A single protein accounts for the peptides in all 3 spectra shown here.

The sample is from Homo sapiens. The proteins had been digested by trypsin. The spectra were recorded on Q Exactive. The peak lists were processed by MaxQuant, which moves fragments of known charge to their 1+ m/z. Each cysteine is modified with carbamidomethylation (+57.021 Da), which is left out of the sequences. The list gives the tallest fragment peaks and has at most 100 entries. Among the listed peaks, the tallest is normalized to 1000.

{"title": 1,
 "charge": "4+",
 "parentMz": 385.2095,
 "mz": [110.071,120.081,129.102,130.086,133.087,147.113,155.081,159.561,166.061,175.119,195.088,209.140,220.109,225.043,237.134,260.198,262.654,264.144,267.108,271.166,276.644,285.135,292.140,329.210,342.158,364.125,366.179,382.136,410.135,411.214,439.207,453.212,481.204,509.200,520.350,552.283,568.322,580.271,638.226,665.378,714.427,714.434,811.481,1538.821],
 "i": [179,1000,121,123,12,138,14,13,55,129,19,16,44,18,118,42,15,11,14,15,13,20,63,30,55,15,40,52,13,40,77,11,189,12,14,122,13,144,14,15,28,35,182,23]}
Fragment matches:
y1	147.113
y2	260.198
y4	520.350
y5^2+	329.210
y6	714.427
y7	811.481
y7^3+	271.166
b2	237.134
b3	366.179
b4	481.204
b5	580.271
y1-H2O	129.102
y1-NH3	130.086
a2	209.140
a4	453.212
int(PG)	155.081
int(GH)	195.088
int(HE)	267.108
int(HF)	285.135
int(PGH)	292.140
int(GHF)	342.158
int(HED-H2O)	364.125
int(HED)	382.136
int(FPGH)	439.207
int(PGHFIL)	665.378
H immonium	110.071
F immonium	120.081
Match: VHEDVFPGHFILK
P(correct): 99%

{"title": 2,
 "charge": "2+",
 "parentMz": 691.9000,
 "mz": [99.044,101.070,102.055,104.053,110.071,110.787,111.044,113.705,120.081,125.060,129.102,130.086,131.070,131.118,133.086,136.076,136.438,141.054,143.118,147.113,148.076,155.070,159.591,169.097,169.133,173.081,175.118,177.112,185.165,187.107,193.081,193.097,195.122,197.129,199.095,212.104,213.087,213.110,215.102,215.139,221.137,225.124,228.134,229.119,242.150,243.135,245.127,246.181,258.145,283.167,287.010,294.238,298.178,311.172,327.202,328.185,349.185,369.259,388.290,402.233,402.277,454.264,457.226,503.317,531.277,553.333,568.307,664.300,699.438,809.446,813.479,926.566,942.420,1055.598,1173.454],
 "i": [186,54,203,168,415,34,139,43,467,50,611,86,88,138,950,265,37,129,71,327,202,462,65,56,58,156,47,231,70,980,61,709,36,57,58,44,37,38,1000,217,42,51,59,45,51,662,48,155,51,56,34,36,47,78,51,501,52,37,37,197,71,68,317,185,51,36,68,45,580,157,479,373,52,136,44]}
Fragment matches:
y1	147.113
y2	246.181
y5	503.317
y7	699.438
y8	813.479
y9	926.566
y10	1055.598
b2	215.102
b3	328.185
b4	457.226
y1-H2O	129.102
y1-NH3	130.086
a2	187.107
int(VTG)	258.145
int(PVT)	298.178
int(NPV)	311.172
int(PVTGV)	454.264
int(PVTGVV)	553.333
E immonium	102.055
Match: DVIEINPVTGVVK
P(correct): 99%

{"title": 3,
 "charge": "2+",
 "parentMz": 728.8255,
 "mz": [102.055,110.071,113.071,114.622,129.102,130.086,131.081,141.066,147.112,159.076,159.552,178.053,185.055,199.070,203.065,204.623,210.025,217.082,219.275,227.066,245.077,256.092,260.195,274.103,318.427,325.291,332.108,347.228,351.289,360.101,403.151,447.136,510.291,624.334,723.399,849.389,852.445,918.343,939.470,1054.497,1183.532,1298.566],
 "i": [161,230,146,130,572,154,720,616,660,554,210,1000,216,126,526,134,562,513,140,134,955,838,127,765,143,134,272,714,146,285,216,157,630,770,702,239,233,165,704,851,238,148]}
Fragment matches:
y1	147.112
y2	260.195
y3	347.228
y4	510.291
y5	624.334
y6	723.399
y7	852.445
y8	939.470
y9	1054.497
y10	1183.532
y11	1298.566
b2	159.076
b3	274.103
b4	403.151
y1-H2O	129.102
y1-NH3	130.086
b2-H2O	141.066
b3-H2O	256.092
a2	131.081
int(SD-H2O)	185.055
int(SE-H2O)	199.070
int(SD)	203.065
int(SE)	217.082
int(DE-H2O)	227.066
int(DE)	245.077
int(SDE)	332.108
int(DED)	360.101
int(SDED)	447.136
E immonium	102.055
Match: ASDEDSEVNYSIK
P(correct): 99%

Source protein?
Protocadherin Fat 2 (FAT2, Q9NYQ8).